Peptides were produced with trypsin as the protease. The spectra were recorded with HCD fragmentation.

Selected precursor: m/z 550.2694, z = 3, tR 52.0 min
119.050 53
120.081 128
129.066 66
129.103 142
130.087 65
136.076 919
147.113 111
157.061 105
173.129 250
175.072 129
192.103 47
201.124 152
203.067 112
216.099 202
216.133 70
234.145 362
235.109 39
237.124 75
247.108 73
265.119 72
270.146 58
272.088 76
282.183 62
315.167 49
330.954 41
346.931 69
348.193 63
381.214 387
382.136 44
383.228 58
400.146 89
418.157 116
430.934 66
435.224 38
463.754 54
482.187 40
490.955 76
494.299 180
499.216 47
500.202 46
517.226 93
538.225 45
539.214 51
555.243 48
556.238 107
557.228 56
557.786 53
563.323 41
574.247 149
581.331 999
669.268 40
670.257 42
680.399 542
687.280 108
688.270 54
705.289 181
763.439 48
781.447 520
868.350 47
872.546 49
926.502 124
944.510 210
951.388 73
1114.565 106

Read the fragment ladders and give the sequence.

The precursor m/z of 550.2694 at charge 3+ translates to a neutral mass of 1647.786 Da.

y ladder from the C-terminus, baseline water + proton = 19.018:
y1 147.113: +128.095 = K
y2 234.145: +87.032 = S
y3 381.214: +147.069 = F
y4 494.299: +113.085 = L/I
y5 581.331: +87.032 = S
y6 680.399: +99.068 = V
y7 781.447: +101.048 = T
y8 944.510: +163.063 = Y
Difference between MH+ and the last y ion: 704.28 = unidentified residues

b ions in order from the N-terminus, measured from a proton (1.007):
b2 203.067: +202.060 = a gap that may be A + M, or D + S (this step gives no order)
b4 418.157: +215.090 = a gap that may be N + T, or Q + S (this step gives no order)
b5 517.226: +99.069 = V
b6 574.247: +57.021 = G
b7 705.289: +131.042 = M
b8 868.350: +163.061 = Y

From these steps alone: [gap 202.060][gap 215.090]VGMYTVSLFSK. L stands for leucine or isoleucine, which have the same mass.

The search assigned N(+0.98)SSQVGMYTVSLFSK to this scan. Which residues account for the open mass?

- N(+0.98)S: calculated 202.059, observed 202.060
- SQ: calculated 215.091, observed 215.090
Calculated mass 1647.781 Da; observed 1647.786 Da.

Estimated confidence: 98%
Fragment assignments:
120.081  Imm-F
129.103  y1-H2O
130.087  y1-NH3
136.076  Imm-Y
147.113  y1
173.129  internal-TV-CO
175.072  a2
201.124  internal-TV
203.067  b2
216.099  internal-SQ
216.133  y2-H2O
234.145  y2
235.109  internal-FS
237.124  internal-YT-CO
247.108  internal-YT-H2O
265.119  internal-YT
272.088  b3-H2O
315.167  internal-SQV
348.193  internal-SLF
381.214  y3
400.146  b4-H2O
418.157  b4
435.224  internal-SLFS
463.754  y8-H2O(2+)
494.299  y4
499.216  b5-H2O
500.202  b5-NH3
517.226  b5
556.238  b6-H2O
557.786  y10-H2O(2+)
563.323  y5-H2O
574.247  b6
581.331  y5
680.399  y6
687.280  b7-H2O
705.289  b7
763.439  y7-H2O
781.447  y7
868.350  b8
926.502  y8-H2O
944.510  y8
951.388  b9-H2O
1114.565  y10-H2O